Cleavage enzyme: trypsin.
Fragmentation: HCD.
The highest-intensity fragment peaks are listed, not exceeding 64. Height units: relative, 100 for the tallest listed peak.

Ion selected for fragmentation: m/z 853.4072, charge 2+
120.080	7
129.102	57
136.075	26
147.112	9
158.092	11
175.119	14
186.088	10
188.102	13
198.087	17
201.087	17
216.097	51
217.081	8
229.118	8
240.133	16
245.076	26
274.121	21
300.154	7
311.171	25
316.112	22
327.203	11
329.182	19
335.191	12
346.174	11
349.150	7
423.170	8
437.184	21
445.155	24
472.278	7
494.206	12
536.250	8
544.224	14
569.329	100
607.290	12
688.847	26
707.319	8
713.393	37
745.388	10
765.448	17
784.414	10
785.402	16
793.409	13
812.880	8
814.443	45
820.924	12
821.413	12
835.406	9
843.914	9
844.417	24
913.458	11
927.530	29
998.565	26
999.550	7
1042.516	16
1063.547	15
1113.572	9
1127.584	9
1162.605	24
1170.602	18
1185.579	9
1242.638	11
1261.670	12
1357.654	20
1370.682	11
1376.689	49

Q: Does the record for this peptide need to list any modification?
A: None to report.

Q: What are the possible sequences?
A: NAYDDEAITPEIQAR
How sure: 99%

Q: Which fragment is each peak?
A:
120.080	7 ?
129.102	57 ?
136.075	26 immonium Y
147.112	9 ?
158.092	11 a2
175.119	14 y1
186.088	10 b2
188.102	13 ?
198.087	17 ?
201.087	17 ?
216.097	51 ?
217.081	8 ?
229.118	8 ?
240.133	16 ?
245.076	26 ?
274.121	21 ?
300.154	7 ?
311.171	25 ?
316.112	22 int. DEA
327.203	11 ?
329.182	19 ?
335.191	12 ?
346.174	11 ?
349.150	7 b3
423.170	8 ?
437.184	21 ?
445.155	24 ?
472.278	7 ?
494.206	12 ?
536.250	8 ?
544.224	14 ?
569.329	100 ?
607.290	12 ?
688.847	26 ?
707.319	8 ?
713.393	37 y6
745.388	10 ?
765.448	17 ?
784.414	10 ?
785.402	16 ?
793.409	13 ?
812.880	8 ?
814.443	45 y7
820.924	12 ?
821.413	12 ?
835.406	9 ?
843.914	9 ?
844.417	24 ?
913.458	11 ?
927.530	29 y8
998.565	26 y9
999.550	7 ?
1042.516	16 ?
1063.547	15 ?
1113.572	9 ?
1127.584	9 y10
1162.605	24 ?
1170.602	18 ?
1185.579	9 ?
1242.638	11 y11
1261.670	12 ?
1357.654	20 y12
1370.682	11 ?
1376.689	49 ?

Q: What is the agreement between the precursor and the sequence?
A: We calculate m/z 853.4050, so the error is +2.6 ppm.

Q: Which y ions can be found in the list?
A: y1, y6, y7, y8, y9, y10, y11 and y12.